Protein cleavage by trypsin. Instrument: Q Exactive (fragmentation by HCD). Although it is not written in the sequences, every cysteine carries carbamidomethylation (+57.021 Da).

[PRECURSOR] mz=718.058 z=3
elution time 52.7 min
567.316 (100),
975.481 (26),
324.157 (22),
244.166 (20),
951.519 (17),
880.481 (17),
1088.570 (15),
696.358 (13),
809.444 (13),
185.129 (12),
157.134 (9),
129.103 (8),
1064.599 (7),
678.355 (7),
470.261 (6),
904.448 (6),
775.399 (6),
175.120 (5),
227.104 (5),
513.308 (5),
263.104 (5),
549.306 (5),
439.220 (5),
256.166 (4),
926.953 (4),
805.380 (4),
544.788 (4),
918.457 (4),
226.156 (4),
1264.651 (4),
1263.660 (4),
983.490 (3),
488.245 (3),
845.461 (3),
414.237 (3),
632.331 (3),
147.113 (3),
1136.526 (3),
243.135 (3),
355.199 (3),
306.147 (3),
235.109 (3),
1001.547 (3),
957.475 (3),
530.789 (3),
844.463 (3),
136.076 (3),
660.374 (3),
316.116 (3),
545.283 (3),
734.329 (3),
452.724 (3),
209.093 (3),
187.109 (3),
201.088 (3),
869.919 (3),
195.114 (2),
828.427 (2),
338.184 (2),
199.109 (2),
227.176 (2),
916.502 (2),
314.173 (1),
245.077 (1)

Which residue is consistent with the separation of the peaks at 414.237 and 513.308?
Peak-to-peak difference 99.071; matches valine (V), residue mass 99.068.

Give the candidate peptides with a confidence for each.
GLKN(deam)VFDEAILAALEPPEPK
Match confidence: 0.95

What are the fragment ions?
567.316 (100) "y(5)",
975.481 (26) "b(9)",
324.157 (22) "internal EPP",
244.166 (20) "y(2)",
951.519 (17) "y(9)",
880.481 (17) "y(8)",
1088.570 (15) "b(10)",
696.358 (13) "y(6)",
809.444 (13) "y(7)",
185.129 (12) "internal AI",
157.134 (9) "internal AI-28",
129.103 (8) "y(1)-18",
1064.599 (7) "y(10)",
678.355 (7) "y(6)-18",
470.261 (6) "y(4)",
904.448 (6) "b(8)",
775.399 (6) "b(7)",
175.120 (5) "?",
227.104 (5) "internal EP",
513.308 (5) "b(5)",
263.104 (5) "internal FD",
549.306 (5) "y(5)-18",
439.220 (5) "?",
256.166 (4) "internal LAA",
926.953 (4) "?",
805.380 (4) "?",
544.788 (4) "b(10)^2",
918.457 (4) "?",
226.156 (4) "y(2)-18",
1264.651 (4) "?",
1263.660 (4) "?",
983.490 (3) "?",
488.245 (3) "b(9)^2",
845.461 (3) "?",
414.237 (3) "b(4)",
632.331 (3) "?",
147.113 (3) "y(1)",
1136.526 (3) "?",
243.135 (3) "internal LE",
355.199 (3) "y(3)-18",
306.147 (3) "internal EPP-18",
235.109 (3) "internal FD-28",
1001.547 (3) "?",
957.475 (3) "b(9)-18",
530.789 (3) "?",
844.463 (3) "?",
136.076 (3) "?",
660.374 (3) "b(6)",
316.116 (3) "internal DEA",
545.283 (3) "?",
734.329 (3) "?",
452.724 (3) "b(8)^2",
209.093 (3) "internal EP-18",
187.109 (3) "y(3)^2",
201.088 (3) "internal EA",
869.919 (3) "?",
195.114 (2) "internal PP",
828.427 (2) "?",
338.184 (2) "?",
199.109 (2) "b(4)-17^2",
227.176 (2) "internal IL",
916.502 (2) "?",
314.173 (1) "internal EAI",
245.077 (1) "internal DE"

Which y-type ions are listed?
y1, y2, y3, y4, y5, y6, y7, y8, y9 and y10.

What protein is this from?
Cell division control protein 42 homolog (CDC42, P60953), residues 164 to 183.

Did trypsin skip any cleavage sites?
n = 1; after K3.

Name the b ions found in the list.
b4, b5, b6, b7, b8, b9 and b10.